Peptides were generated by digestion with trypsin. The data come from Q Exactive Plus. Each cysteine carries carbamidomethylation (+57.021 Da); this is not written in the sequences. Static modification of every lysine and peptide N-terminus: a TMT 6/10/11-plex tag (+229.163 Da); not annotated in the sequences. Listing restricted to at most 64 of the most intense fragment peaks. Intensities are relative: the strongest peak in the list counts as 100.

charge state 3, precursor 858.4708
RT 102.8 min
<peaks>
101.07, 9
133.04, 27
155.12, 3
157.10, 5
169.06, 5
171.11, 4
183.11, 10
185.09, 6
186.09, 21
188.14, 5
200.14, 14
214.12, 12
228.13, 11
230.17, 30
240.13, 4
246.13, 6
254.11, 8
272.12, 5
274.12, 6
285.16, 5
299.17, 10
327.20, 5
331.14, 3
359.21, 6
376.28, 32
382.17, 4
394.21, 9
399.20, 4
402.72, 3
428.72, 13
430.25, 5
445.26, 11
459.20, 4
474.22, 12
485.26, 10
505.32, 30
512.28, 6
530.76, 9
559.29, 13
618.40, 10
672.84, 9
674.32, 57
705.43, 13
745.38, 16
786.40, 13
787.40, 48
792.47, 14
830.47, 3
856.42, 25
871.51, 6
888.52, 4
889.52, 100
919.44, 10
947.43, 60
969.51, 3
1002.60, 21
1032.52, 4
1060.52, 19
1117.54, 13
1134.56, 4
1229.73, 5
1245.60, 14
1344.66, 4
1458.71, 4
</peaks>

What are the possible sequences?
EAEDICIGQVNILPSSIEK (confident, 99%)

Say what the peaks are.
376.28 -> y1 | 505.32 -> y2 | 618.40 -> y3 | 705.43 -> y4 | 792.47 -> y5 | 889.52 -> y6 | 445.26 -> y6^2+ | 1002.60 -> y7 | 1229.73 -> y9 | 359.21 -> b1 | 430.25 -> b2 | 559.29 -> b3 | 674.32 -> b4 | 787.40 -> b5 | 947.43 -> b6 | 1060.52 -> b7 | 1117.54 -> b8 | 1245.60 -> b9 | 1344.66 -> b10 | 1458.71 -> b11 | 871.51 -> y6-H2O | 919.44 -> a6 | 1032.52 -> a7 | 157.10 -> PS-CO internal | 171.11 -> IG internal | 185.09 -> PS internal | 186.09 -> GQ internal | 200.14 -> QV-CO internal | 214.12 -> VN internal | 228.13 -> QV internal | 246.13 -> IC-CO internal | 254.11 -> PSS-H2O internal | 272.12 -> PSS internal | 274.12 -> IC internal | 285.16 -> GQV internal | 299.17 -> IGQ internal | 327.20 -> VNI internal | 331.14 -> CIG internal | 399.20 -> GQVN internal | 459.20 -> CIGQ internal | 101.07 -> imm(Q) | 133.04 -> imm(C(cam)) | 230.17 -> whole tag